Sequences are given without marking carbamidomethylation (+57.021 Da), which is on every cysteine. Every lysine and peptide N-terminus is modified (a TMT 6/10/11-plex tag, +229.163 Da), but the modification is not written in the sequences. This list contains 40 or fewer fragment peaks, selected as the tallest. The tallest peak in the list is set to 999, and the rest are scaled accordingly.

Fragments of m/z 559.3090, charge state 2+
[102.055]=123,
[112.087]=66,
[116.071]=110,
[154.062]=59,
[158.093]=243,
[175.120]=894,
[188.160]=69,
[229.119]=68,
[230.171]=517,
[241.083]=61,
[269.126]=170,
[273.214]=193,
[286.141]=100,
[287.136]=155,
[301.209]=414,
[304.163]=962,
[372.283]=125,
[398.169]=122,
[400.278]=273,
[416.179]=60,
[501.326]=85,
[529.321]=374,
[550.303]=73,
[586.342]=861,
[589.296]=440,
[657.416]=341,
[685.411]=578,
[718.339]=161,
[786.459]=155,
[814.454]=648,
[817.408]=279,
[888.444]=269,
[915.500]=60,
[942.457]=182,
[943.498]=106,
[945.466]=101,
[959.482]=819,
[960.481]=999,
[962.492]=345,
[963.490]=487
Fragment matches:
175.120  y1
304.163  y2
589.296  y5
718.339  y6
817.408  y7
301.209  b1
400.278  b2
529.321  b3
586.342  b4
685.411  b5
814.454  b6
943.498  b7
158.093  y1-NH3
287.136  y2-NH3
416.179  y3-NH3
273.214  a1
372.283  a2
501.326  a3
657.416  a5
786.459  a6
915.500  a7
550.303  parent-H2O(2+)
229.119  int VE
286.141  int VEG
102.055  E immonium
112.087  R-NH3 immonium
230.171  cleaved tag
Likeliest peptide: AVEGVEER
Confidence: almost certain
Mods: only the fixed ones
Precursor mass error: +5.1 ppm
Precursor neutral mass: 1116.603 Da
Termini: one end was not made by the enzyme

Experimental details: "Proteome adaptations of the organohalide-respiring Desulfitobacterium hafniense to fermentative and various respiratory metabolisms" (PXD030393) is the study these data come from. The origin of the sample is Desulfitobacterium hafniense DCB-2. Enzyme used for proteolysis: trypsin. Acquisition details: instrument Orbitrap Fusion Lumos, fragmentation HCD.